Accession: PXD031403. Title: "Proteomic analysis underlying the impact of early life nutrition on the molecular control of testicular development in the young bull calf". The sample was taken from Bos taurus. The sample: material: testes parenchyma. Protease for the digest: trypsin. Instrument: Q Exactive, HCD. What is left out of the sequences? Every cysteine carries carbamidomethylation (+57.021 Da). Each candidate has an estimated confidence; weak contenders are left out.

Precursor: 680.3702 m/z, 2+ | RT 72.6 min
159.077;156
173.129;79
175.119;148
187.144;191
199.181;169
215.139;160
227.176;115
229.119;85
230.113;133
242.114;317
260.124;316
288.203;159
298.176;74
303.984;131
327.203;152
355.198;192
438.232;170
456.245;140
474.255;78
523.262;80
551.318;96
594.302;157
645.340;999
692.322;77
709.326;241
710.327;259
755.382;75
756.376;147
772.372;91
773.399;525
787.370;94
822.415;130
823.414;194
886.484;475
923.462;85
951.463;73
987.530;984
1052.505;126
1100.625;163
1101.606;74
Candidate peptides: {"SATITLQPMEIR": "99%"}
PTMs: none
Chemical formula: C58H102N16O19S
Theoretical neutral mass: 1358.7228 Da
Error: +2.2 ppm
Share of listed intensity explained: 64%
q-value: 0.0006
Cleavage: one end was not made by the enzyme
Peak labels: y1 (175.119), y2 (288.203), y5 (645.340), y6 (773.399), y7 (886.484), y8 (987.530), y9 (1100.625), b2 (159.077), b3 (260.124), b5 (474.255), y6-H2O (755.382), y6-NH3 (756.376), b3-H2O (242.114), b4-H2O (355.198), b5-H2O (456.245), internal TI-CO (187.144), internal TI (215.139)